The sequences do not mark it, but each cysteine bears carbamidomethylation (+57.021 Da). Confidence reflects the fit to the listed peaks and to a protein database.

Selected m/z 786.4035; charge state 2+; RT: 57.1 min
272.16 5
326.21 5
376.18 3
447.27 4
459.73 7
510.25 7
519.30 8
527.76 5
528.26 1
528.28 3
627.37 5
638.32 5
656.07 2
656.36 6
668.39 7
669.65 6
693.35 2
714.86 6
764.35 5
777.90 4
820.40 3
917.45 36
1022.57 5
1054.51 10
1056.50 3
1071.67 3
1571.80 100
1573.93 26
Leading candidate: TLGFVHPNTGELMR
Probability correct: 0.90
Mods: none; Formula: C69H110N20O20S; Calculated monoisotopic mass: 1570.7926 Da; Precursor error: -0.1 ppm; Explained intensity: 22%; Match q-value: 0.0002; From protein: Pseudouridine synthase (SAMN05444388_10430, A0A1M5M353)
Ion assignments:
272.16 5 b3
326.21 5 unassigned
376.18 3 unassigned
447.27 4 unassigned
459.73 7 unassigned
510.25 7 unassigned
519.30 8 unassigned
527.76 5 y9^2
528.26 1 unassigned
528.28 3 unassigned
627.37 5 unassigned
638.32 5 unassigned
656.07 2 unassigned
656.36 6 unassigned
668.39 7 unassigned
669.65 6 unassigned
693.35 2 unassigned
714.86 6 unassigned
764.35 5 unassigned
777.90 4 p-NH3^2
820.40 3 y7
917.45 36 y8
1022.57 5 unassigned
1054.51 10 y9
1056.50 3 unassigned
1071.67 3 unassigned
1571.80 100 unassigned
1573.93 26 unassigned

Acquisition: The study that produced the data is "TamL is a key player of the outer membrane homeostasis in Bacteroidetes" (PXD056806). Organism: Flavobacterium johnsoniae. Proteins were subjected to digestion with trypsin. Acquisition was done on timsTOF Pro.